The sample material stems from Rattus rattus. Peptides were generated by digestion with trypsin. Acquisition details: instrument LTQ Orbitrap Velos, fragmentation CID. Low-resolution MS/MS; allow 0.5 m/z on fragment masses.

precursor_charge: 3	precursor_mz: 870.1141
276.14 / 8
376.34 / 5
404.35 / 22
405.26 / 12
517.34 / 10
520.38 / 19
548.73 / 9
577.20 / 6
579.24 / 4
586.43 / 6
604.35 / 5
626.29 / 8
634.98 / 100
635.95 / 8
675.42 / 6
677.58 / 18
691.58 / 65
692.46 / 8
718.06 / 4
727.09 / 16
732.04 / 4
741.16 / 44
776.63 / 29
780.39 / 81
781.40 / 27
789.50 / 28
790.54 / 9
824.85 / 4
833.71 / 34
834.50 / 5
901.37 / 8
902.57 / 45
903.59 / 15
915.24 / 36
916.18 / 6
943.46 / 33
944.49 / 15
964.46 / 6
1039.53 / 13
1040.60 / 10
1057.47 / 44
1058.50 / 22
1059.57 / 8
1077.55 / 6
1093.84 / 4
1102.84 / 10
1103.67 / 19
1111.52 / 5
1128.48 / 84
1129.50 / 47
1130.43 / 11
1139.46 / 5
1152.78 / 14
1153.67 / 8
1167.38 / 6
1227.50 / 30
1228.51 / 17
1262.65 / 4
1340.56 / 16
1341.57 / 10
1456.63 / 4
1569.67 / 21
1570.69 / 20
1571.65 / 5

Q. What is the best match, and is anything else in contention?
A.
#1 (+304.21)-VLSANLHGGDLVANYPYDETR (confidence 0.99)

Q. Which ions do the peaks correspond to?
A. 276.14 [y_2], 405.26 [y_3], 780.39 [y_6], 943.46 [y_7], 1057.47 [y_8], 1128.48 [y_9], 1227.50 [y_10], 1340.56 [y_11], 1569.67 [y_14], 404.35 [b_1], 517.34 [b_2], 604.35 [b_3], 675.42 [b_4], 789.50 [b_5], 902.57 [b_6], 548.73 [b_8²⁺], 634.98 [b_10²⁺], 691.58 [b_11²⁺], 741.16 [b_12²⁺], 776.63 [b_13²⁺], 833.71 [b_14²⁺], 915.24 [b_15²⁺], 1167.38 [b_19²⁺], 1111.52 [y_9-NH3], 901.37 [y_16-H2O²⁺], 586.43 [b_3-H2O], 732.04 [b_12-H2O²⁺], 376.34 [a_1], 520.38 [b_7²⁺ or y_4], 1039.53 [b_7 or y_8-H2O], 1102.84 [b_18²⁺ or y_20²⁺], 781.40 [y_6 iso1], 790.54 [b_5 iso1], 903.59 [b_6 iso1], 944.49 [y_7 iso1], 1058.50 [y_8 iso1], 1129.50 [y_9 iso1], 1228.51 [y_10 iso1], 1341.57 [y_11 iso1], 1570.69 [y_14 iso1]